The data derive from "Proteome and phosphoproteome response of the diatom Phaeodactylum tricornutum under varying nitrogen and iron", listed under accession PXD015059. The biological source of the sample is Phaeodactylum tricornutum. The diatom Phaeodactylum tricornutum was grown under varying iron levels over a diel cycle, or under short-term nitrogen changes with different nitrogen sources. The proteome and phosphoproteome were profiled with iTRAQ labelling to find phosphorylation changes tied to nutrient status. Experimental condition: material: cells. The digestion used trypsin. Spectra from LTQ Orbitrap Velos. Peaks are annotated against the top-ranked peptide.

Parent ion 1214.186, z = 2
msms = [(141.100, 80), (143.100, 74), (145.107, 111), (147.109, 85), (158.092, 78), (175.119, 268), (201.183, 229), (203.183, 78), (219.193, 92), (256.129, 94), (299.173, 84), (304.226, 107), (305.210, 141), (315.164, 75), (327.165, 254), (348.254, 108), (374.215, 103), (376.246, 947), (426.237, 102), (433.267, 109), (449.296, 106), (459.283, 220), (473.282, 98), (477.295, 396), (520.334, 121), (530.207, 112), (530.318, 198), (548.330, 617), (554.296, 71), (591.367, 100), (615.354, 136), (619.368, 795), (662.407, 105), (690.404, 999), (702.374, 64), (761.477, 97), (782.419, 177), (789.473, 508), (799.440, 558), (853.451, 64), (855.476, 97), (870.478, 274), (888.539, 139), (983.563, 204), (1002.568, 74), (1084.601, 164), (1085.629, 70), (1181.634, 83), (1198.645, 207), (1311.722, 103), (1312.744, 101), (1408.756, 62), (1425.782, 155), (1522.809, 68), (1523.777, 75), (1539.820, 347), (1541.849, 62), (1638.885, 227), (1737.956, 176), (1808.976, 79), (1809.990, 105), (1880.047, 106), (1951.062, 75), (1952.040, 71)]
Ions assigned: 175.119 [y1 +R], 374.215 [y3 +QA], 473.282 [y4 +V], 615.354 [y6 +AA], 702.374 [y7 +S], 799.440 [y8 +P], 870.478 [y9 +A], 983.563 [y10 +L], 1084.601 [y11 +T], 1198.645 [y12 +N], 1311.722 [y13 +L], 1425.782 [y14 +N], 1539.820 [y15 +N], 1638.885 [y16 +V], 1737.956 [y17 +V], 1808.976 [y18 +A], 1880.047 [y19 +A], 1951.062 [y20 +A], 376.246 [b1 +[iTRAQ8plex]-A], 477.295 [b2 +T], 548.330 [b3 +A], 619.368 [b4 +A], 690.404 [b5 +A], 789.473 [b6 +V], 888.539 [b7 +V], 1002.568 [b8 +N], 158.092 [y1-NH3], 782.419 [y8-NH3], 853.451 [y9-NH3], 1181.634 [y12-NH3], 1408.756 [y14-NH3], 1522.809 [y15-NH3], 459.283 [b2-H2O], 530.318 [b3-H2O], 348.254 [a1], 449.296 [a2], 520.334 [a3], 662.407 [a5], 761.477 [a6], 256.129 [int. APS], 315.164 [int. TAAA], 327.165 [int. APSA], 305.210 [whole tag], 1809.990 [y18 13C]
Rank 1: [iTRAQ8plex]-ATAAAVVNNLNTLAPSAAVQAR
Conf.: confident, 99%
Molecular formula: C97[13C]7H179N32[15N]O33 | Calculated monoisotopic mass: 2426.3548 Da | Bonds covered: 19 of 21 | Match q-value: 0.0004 | Protein match: GYF domain-containing protein (PTTT1_LOCUS45594, A0A8J9SV53) | Residues: 855-876 | Order not fixed by the main ion series: Q20-A21